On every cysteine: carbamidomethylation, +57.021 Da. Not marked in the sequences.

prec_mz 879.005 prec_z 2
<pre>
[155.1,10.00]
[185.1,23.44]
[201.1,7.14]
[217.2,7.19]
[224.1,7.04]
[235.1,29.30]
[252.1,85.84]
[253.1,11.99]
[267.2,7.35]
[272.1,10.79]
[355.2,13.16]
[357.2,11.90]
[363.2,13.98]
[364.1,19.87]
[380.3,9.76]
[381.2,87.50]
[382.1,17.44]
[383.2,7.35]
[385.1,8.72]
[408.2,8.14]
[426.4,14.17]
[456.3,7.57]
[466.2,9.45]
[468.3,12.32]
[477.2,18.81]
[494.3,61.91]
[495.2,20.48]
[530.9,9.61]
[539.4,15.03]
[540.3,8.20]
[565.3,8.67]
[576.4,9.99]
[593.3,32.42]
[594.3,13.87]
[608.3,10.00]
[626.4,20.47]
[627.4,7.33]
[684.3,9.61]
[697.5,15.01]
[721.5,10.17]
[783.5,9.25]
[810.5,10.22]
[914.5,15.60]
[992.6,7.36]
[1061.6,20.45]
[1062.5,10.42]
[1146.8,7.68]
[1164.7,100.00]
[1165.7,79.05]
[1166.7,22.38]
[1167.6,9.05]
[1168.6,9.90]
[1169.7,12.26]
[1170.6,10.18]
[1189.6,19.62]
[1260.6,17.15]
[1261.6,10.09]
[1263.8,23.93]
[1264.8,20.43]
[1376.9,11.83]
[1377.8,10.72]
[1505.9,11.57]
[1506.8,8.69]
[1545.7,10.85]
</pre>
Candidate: NHEIVPGSLIASIASLK(+8)
Confidence: 99%
Formula: C72[13C]6H133N19[15N]2O24
Matched intensity: 71%
Cleavages seen: 11 of 16
Precursor neutral mass: 1755.995 Da
Labelled peaks: 155.1 y1+; 224.1 a2+; 235.1 b2-NH3+; 252.1 b2+; 355.2 y3+; 363.2 b3-H2O+; 364.1 b3-NH3+; 381.2 b3+; 382.1 b3+ 13C; 426.4 y4+; 466.2 a4+; 477.2 b4-NH3+; 494.3 b4+; 495.2 b4+ 13C; 530.9 b10++; 539.4 y5+; 565.3 a5+; 576.4 b5-NH3+; 593.3 b5+; 594.3 b5+ 13C; 608.3 y6-H2O+; 626.4 y6+; 627.4 y6+ 13C; 697.5 y7+; 810.5 y8+; 992.6 y10-H2O+; 1146.8 y12-H2O+; 1164.7 y12+; 1165.7 y12+ 13C; 1263.8 y13+; 1264.8 y13+ 13C; 1376.9 y14+; 1377.8 y14+ 13C; 1505.9 y15+; 1506.8 y15+ 13C

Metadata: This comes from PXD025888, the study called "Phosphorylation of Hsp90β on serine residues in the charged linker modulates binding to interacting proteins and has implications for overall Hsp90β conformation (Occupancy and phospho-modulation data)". Biological source: Homo sapiens. Instrument of acquisition: Orbitrap Fusion. Low-resolution MS/MS; allow 0.5 m/z on fragment masses.